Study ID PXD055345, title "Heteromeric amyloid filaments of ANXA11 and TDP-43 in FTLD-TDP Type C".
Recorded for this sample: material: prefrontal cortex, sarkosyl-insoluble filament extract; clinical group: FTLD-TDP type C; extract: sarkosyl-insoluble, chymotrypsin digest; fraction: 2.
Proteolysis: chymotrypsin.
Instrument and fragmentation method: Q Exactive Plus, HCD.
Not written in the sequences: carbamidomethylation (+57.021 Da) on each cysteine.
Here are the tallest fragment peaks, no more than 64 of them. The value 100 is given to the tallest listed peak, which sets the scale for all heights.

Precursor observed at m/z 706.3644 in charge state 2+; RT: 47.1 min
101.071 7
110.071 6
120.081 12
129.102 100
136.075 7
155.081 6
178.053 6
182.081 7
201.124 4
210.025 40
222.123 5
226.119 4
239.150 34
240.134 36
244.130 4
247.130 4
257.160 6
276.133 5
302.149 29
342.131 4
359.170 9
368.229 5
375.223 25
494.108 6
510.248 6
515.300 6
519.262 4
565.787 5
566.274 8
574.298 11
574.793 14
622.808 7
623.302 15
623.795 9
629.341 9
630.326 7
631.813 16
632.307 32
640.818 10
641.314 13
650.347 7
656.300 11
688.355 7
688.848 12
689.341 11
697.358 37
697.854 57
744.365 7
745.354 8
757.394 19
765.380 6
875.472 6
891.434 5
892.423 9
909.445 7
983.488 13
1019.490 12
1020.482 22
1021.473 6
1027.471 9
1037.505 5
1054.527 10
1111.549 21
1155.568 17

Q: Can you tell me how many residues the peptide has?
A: Length: 11 residues.

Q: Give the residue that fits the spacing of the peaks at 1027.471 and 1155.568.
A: The residue matching the gap of 128.097 is lysine (K), residue mass 128.095.

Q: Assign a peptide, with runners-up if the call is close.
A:
* QKKFDDFQKDL, probability 0.99

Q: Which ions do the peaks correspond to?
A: a1 = 101.071; Imm-F = 120.081; b2-H2O = 239.150; b2-NH3 = 240.134; int KD = 244.130; y2 = 247.130; b2 = 257.160; int FQ = 276.133; b3-NH3 = 368.229; y3 = 375.223; b8-H2O^2 = 510.248; b4-NH3 = 515.300; b8^2 = 519.262; b9-H2O^2 = 574.298; b9-NH3^2 = 574.793; b5-H2O = 629.341; b5-NH3 = 630.326; b10-H2O^2 = 631.813; b10-NH3^2 = 632.307; b10^2 = 640.818; b10^2 isotope = 641.314; y5 = 650.347; parent-H2O^2 = 697.358; parent-NH3^2 = 697.854; b6-H2O = 744.365; b6-NH3 = 745.354; y6 = 765.380; b7-H2O = 891.434; b7-NH3 = 892.423; b7 = 909.445; b8-H2O = 1019.490; b8-NH3 = 1020.482; y8 = 1027.471; b8 = 1037.505; y9 = 1155.568

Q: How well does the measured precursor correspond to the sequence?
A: The error is -0.1 ppm relative to the theoretical m/z of 706.3644.